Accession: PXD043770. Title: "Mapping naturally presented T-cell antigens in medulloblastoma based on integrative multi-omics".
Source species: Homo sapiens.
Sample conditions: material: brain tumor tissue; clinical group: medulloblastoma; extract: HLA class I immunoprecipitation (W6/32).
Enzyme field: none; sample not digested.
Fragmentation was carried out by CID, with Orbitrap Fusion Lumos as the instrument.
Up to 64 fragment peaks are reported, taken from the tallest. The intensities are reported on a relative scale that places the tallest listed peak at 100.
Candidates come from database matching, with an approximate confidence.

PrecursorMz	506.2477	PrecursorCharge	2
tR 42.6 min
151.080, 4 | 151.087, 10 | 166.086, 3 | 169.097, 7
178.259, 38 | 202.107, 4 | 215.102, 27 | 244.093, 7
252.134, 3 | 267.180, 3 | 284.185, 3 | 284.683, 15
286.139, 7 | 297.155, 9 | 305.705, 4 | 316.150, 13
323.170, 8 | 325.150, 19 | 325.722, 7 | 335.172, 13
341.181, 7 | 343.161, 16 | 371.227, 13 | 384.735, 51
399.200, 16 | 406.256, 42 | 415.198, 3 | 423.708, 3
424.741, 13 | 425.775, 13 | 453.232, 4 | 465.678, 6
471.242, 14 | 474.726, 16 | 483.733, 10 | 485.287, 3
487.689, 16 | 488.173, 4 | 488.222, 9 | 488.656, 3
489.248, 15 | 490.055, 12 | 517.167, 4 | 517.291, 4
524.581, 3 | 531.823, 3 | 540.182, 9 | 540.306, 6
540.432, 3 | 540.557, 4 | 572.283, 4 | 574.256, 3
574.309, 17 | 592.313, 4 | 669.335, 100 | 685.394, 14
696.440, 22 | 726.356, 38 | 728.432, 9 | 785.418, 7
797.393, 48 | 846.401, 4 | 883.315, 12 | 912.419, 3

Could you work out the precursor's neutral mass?
A neutral mass of 1010.481 Da follows from (m/z − 1.00728) × 2.

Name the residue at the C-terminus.
Phenylalanine, F.

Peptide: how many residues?
It contains 10 residues.

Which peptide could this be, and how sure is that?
{"VDAGPPTHAF": "almost certain"}

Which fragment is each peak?
166.086 [y1] | 572.283 [y5] | 669.335 [y6] | 335.172 [y6++] | 726.356 [y7] | 797.393 [y8] | 399.200 [y8++] | 912.419 [y9] | 215.102 [b2] | 286.139 [b3] | 343.161 [b4] | 423.708 [b9++] | 325.150 [b4-H2O] | 244.093 [internal-DAG] | 252.134 [internal-GPP] | 323.170 [internal-AGPP]

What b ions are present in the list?
b2, b3, b4 and b9.

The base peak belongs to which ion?
Peak at m/z 669.335, assigned y6: the last 6 residues (PPTHAF), charge 1+.